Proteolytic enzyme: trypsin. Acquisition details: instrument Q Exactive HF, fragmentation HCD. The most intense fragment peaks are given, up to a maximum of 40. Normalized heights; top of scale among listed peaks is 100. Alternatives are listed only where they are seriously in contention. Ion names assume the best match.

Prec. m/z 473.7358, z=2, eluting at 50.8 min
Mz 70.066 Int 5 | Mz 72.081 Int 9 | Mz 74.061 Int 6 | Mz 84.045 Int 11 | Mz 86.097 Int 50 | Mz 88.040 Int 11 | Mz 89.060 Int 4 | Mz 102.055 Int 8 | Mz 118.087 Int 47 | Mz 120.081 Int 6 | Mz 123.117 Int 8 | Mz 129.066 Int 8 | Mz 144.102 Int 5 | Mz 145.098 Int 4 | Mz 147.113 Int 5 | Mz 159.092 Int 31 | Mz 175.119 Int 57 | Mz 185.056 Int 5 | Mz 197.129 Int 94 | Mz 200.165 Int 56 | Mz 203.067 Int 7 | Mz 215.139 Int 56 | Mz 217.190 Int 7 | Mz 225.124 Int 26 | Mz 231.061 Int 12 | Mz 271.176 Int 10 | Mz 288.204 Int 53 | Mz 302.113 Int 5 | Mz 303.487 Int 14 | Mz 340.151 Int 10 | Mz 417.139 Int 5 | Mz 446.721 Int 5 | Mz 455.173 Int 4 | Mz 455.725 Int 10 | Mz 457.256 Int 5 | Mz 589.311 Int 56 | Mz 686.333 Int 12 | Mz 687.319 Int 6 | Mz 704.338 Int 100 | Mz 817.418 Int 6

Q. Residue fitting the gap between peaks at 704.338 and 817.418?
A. A residue mass of 113.084, that of leucine or isoleucine (L/I), matches the observed gap of 113.080.

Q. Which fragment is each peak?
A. 704.338 -> y5 | 175.119 -> y1 | 215.139 -> a2 | 589.311 -> y4 | 288.204 -> y2 | 86.097 -> imm L/I | 159.092 -> imm W | 225.124 -> b2-18 | 686.333 -> y5-18 | 231.061 -> int DD | 88.040 -> imm D | 84.045 -> imm E-18 | 271.176 -> y2-17 | 340.151 -> b3-18 | 102.055 -> a1 | 203.067 -> int DD-28 | 817.418 -> y6 | 417.139 -> int DDW | 457.256 -> y3-17 | 302.113 -> int DW | 455.173 -> b4-18

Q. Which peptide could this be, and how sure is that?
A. ELDDWLR (confidence 99%)